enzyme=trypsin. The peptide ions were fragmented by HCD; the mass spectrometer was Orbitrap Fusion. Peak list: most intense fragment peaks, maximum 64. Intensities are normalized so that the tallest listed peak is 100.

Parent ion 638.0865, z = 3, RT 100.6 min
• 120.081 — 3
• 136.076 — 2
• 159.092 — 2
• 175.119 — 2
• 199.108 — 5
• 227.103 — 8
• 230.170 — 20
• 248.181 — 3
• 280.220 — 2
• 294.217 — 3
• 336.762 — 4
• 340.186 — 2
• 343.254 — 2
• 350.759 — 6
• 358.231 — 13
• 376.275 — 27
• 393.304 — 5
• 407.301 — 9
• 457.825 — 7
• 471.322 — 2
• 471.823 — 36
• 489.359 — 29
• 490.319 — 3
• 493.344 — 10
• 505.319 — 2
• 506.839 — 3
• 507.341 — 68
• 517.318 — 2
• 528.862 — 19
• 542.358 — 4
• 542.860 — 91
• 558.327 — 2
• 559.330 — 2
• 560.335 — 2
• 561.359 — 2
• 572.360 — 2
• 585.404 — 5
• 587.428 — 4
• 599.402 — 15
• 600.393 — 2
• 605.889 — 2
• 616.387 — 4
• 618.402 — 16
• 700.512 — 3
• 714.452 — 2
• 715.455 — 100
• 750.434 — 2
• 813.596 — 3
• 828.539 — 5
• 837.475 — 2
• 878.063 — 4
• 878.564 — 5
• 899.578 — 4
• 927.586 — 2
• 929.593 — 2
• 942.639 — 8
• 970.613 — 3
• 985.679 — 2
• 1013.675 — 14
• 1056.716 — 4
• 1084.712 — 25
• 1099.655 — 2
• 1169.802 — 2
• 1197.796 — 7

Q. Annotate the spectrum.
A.
| m/z | ion |
|---|---|
| 199.108 | internal PE-CO |
| 227.103 | internal PE |
| 230.170 | tag ion |
| 294.217 | b1++ |
| 340.186 | internal IPE |
| 350.759 | b2++ |
| 358.231 | y4++ |
| 376.275 | y1 |
| 407.301 | b3++ |
| 471.823 | b4++ |
| 489.359 | y2 |
| 507.341 | b5++ |
| 542.860 | b6++ |
| 587.428 | b1 |
| 599.402 | b7++ |
| 600.393 | y3-H2O |
| 618.402 | y3 |
| 700.512 | b2 |
| 715.455 | y4 |
| 813.596 | b3 |
| 828.539 | y5 |
| 899.578 | y6 |
| 942.639 | b4 |
| 970.613 | y7 |
| 985.679 | a5 |
| 1013.675 | b5 |
| 1056.716 | a6 |
| 1084.712 | b6 |
| 1099.655 | y8 |
| 1169.802 | a7 |
| 1197.796 | b7 |

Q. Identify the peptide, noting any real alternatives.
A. [+229.1629]-K[+229.1629]LLEAAIPELK[+229.1629], very strong, 99%

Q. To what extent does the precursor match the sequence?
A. Compared with the calculated m/z (638.0865), the error amounts to 0.0 ppm.

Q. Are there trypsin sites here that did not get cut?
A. 1, after K1.

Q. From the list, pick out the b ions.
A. b1, b2, b3, b4, b5, b6 and b7.